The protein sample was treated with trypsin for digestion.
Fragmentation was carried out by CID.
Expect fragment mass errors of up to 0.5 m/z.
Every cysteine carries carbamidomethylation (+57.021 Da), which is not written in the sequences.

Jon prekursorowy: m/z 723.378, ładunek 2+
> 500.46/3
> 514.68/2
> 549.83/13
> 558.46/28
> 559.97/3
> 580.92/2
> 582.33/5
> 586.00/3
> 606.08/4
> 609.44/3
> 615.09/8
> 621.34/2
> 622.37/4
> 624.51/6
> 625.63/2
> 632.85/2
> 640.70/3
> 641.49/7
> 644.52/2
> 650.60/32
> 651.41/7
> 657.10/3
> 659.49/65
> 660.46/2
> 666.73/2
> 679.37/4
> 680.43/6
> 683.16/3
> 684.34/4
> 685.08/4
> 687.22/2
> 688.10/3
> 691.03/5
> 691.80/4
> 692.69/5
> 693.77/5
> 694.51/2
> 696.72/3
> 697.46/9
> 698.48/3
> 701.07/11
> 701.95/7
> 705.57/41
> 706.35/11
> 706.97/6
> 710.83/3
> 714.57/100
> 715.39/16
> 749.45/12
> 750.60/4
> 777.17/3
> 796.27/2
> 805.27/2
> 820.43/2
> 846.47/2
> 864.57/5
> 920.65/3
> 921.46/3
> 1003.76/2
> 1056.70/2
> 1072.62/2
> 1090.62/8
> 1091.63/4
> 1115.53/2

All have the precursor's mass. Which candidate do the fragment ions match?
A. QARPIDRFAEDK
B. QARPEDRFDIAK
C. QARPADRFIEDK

The answer is QARPEDRFDIAK, option B. Matching the b and y ions to the spectrum gives 4 for A, 11 for B and 4 for C.

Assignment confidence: 98%
Assignments:
749.45	y6
864.57	y7 +D
1090.62	y9 +PE
659.49	y11++ +AR
582.33	b5
697.46	b6 +D
1115.53	b9 +RFD
558.46	b9++
846.47	y7-H2O
1072.62	y9-H2O
679.37	b6-H2O
680.43	b6-NH3
650.60	b11++ or y11-H2O++
714.57	prec-H2O++
698.48	b6 13C
750.60	y6 13C
1091.63	y9 13C